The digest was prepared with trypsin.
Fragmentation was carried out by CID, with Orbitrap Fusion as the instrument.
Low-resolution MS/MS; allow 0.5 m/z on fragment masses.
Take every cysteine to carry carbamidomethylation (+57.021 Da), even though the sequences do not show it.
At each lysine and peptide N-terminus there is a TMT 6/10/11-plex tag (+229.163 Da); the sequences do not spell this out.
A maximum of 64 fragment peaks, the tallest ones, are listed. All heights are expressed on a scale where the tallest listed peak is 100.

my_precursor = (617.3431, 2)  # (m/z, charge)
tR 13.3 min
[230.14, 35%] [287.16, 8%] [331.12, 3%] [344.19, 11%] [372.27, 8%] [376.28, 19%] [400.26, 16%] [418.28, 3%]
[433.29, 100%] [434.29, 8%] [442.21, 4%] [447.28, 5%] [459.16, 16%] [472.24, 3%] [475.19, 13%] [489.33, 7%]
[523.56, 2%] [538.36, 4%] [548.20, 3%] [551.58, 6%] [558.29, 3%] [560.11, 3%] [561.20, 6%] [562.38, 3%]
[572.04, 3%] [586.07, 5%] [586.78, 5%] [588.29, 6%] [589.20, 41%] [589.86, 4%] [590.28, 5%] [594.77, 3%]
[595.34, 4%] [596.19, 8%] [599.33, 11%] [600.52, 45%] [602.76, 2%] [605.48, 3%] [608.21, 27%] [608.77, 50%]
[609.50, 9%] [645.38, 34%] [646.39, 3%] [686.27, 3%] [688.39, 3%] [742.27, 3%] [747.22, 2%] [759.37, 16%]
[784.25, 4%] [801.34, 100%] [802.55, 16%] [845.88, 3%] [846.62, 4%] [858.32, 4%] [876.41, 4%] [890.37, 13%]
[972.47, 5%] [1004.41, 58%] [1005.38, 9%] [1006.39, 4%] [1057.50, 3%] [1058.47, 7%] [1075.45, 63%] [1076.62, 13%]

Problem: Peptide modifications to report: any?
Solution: No, nothing to report.

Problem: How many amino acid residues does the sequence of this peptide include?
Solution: A total of 7 residues.

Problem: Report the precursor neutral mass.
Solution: 1232.672 Da [(m/z − 1.00728) × 2].

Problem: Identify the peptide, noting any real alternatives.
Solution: NMNPDGK 99%

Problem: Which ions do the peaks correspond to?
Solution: y1 = 376.28, y2 = 433.29, y3 = 548.20, y4 = 645.38, y5 = 759.37, y6 = 890.37, b1 = 344.19, b2 = 475.19, b3 = 589.20, b4 = 686.27, b5 = 801.34, b6 = 858.32, y5-NH3 = 742.27, b5-NH3 = 784.25, a2 = 447.28, a3 = 561.20, precursor-H2O²⁺ = 608.77, y2 isotope = 434.29, y4 isotope = 646.39

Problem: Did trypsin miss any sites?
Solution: None present.

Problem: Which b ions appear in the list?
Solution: b1, b2, b3, b4, b5 and b6.